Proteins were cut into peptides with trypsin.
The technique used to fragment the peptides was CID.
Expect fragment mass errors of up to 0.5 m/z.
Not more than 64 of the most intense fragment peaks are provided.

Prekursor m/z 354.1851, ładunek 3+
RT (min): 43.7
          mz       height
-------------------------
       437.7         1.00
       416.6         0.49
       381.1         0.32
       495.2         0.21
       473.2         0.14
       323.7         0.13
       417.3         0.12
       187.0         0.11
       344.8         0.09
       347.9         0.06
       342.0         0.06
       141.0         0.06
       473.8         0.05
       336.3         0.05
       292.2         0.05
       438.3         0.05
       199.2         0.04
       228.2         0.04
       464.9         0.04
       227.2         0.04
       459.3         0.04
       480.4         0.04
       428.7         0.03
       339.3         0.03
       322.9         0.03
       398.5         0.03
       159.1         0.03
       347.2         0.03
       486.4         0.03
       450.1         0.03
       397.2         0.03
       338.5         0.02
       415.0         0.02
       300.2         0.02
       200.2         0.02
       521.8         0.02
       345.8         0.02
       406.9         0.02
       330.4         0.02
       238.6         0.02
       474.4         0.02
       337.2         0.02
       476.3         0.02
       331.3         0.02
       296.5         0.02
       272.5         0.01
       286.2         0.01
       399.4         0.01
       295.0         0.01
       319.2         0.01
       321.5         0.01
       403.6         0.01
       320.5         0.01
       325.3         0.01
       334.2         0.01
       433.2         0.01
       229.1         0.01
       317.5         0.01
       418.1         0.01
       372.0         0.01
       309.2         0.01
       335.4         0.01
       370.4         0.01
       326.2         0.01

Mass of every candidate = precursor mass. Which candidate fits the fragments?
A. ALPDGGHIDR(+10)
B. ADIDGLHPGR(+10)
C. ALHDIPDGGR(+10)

B (ADIDGLHPGR(+10)).

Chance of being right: 0.99
Assignments: a2 159.1, b2 187.0, b3 300.2, y6^2 323.7, y3 339.3, y7^2 381.1, b4-H2O 397.2, y8^2 437.7, y9^2 495.2